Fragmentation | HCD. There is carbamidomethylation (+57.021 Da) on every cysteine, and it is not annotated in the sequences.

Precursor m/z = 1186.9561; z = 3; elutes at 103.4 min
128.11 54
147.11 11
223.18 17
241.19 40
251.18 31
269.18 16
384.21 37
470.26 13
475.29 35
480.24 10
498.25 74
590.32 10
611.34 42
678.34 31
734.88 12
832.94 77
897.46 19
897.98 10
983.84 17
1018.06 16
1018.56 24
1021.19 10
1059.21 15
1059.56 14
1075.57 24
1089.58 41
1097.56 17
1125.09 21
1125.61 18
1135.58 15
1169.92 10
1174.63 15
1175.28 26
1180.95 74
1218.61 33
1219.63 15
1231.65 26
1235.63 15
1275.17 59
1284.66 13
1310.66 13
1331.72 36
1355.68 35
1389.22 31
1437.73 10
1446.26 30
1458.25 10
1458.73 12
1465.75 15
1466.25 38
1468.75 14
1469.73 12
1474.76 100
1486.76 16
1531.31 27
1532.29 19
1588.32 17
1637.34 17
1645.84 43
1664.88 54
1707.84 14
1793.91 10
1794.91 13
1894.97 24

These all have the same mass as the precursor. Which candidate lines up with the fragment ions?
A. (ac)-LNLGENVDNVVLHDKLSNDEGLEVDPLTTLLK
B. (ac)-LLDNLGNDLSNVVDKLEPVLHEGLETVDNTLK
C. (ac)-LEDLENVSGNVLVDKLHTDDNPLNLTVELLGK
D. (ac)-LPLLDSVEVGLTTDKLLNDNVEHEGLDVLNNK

B.

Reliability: firm
What each peak is: y27^2+ at 1474.76, y15^2+ at 832.94, parent-H2O^3+ at 1180.95, b4 at 498.25, y23^2+ at 1275.17, a1 at 128.11, y15 at 1664.88, y30^2+ at 1645.84, b5 at 611.34, y10 at 1089.58, a2 at 241.19, y27-NH3^2+ at 1466.25, b3 at 384.21, y24^2+ at 1331.72, y12 at 1355.68, y4 at 475.29, y11 at 1218.61, b2-H2O at 251.18, y25^2+ at 1389.22, y12^2+ at 678.34, y26^2+ at 1446.26, y28^2+ at 1531.31, y22^2+ at 1231.65, y18^2+ isotope at 1018.56, b17 at 1894.97, y19^2+ at 1075.57, y20^2+ at 1125.09, y16^2+ at 897.46, y29^2+ at 1588.32, y30-NH3^2+ at 1637.34, b10 at 1097.56, y18^2+ at 1018.06, b2 at 269.18, y27-H2O^2+ at 1465.75, y21^2+ at 1174.63, b22^2+ at 1235.63, y13 at 1468.75, y16 isotope at 1794.91, b12 at 1310.66, y13^2+ at 734.88, y1 at 147.11, y5 at 590.32, b4-H2O at 480.24, y26-NH3^2+ at 1437.73, y16 at 1793.91